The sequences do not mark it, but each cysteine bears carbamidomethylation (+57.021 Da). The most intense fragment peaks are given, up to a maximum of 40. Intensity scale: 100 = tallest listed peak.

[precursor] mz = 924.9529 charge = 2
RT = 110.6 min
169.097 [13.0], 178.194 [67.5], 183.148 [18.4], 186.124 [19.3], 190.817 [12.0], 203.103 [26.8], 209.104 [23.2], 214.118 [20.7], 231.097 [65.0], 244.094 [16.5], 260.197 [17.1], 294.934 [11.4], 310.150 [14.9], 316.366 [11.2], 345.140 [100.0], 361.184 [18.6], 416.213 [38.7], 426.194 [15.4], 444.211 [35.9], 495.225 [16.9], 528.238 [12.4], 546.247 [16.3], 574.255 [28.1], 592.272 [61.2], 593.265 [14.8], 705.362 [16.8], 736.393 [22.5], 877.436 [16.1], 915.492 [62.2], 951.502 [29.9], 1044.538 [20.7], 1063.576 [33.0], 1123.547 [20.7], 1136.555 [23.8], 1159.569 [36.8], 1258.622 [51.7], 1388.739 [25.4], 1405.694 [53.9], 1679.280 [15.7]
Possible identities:
1. TENVFVDEPLIHATTY [99%]
Modifications: none | Calculated monoisotopic mass: 1847.8941 Da | Precursor mass error: -1.6 ppm | Explained intensity: 65% | Backbone bonds with an ion: 9 of 15 | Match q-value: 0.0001 | Protein match: Kinectin (KTN1, Q86UP2) | Position in protein: 218-233 | Observed mass: 1847.891 Da | Specificity: one end was not made by the enzyme | Residues the ladder does not order: T1-E2, P9-L10, H12-Y16
Assigned peaks:
- 186.124: int. NV-CO
- 203.103: a2
- 209.104: int. HA
- 214.118: int. NV
- 231.097: b2
- 244.094: int. EN
- 310.150: int. HAT
- 345.140: b3
- 361.184: int. NVF
- 416.213: a4
- 426.194: b4-H2O
- 444.211: b4
- 574.255: b5-NH3
- 592.272: y5
- 705.362: y6
- 915.492: y8
- 1044.538: y9
- 1159.569: y10
- 1258.622: y11
- 1405.694: y12

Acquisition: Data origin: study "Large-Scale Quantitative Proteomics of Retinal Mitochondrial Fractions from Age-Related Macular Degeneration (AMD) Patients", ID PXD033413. Species: Homo sapiens. The sample: material: retinal pigment epithelium, organelle-enriched fraction; clinical group: no AMD (Minnesota Grading System stage 1). The protease here was trypsin. Instrument of acquisition: Orbitrap Fusion Lumos.